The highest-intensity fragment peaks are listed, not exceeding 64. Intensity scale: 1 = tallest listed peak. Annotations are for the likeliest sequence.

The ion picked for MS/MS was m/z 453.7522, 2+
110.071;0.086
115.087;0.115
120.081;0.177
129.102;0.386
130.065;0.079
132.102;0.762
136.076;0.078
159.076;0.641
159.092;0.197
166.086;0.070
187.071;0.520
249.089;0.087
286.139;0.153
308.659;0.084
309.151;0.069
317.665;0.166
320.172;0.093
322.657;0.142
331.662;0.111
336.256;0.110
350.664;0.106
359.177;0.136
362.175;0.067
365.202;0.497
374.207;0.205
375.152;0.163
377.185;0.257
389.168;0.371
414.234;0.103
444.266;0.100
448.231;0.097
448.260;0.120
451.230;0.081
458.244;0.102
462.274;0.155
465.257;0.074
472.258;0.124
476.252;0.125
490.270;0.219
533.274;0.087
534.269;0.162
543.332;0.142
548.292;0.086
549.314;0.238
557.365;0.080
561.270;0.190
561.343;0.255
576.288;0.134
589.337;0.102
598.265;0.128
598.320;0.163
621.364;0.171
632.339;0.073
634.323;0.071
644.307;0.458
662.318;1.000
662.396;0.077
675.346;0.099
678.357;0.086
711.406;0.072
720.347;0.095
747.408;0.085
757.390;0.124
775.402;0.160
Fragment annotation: 132.10 y1, 159.08 a2, 187.07 b2, 286.14 b3, 322.66 b6-H2O 2+, 331.66 b6 2+, 359.18 internal KM[+15.9949]T-H2O, 362.18 internal M[+15.9949]TI, 377.19 internal KM[+15.9949]T, 414.23 b4, 476.25 internal VKM[+15.9949]T, 490.27 internal KM[+15.9949]TI, 533.27 a5, 557.37 y5-CH4SO, 561.27 b5, 598.32 b6-CH4SO, 621.36 y5, 634.32 a6, 644.31 b6-H2O, 662.32 b6, 711.41 b7-CH4SO, 747.41 a7, 757.39 b7-H2O, 775.40 b7
Best match: DAVKM[+15.9949]TII
How sure: 0.99
Mods: oxidation on M5; Calculated monoisotopic mass: 905.4892 Da; Share of listed intensity explained: 51%; Cleavages seen: 6 of 7; Taxon: Homo sapiens

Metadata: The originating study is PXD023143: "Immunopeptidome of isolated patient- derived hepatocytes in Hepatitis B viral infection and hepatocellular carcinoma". Organism(s): Homo sapiens. Experimental condition: extract: HLA-I bound peptides (immunoprecipitation). The workflow contained no protease digestion step. Instrument: Orbitrap Fusion Lumos; fragmentation: HCD.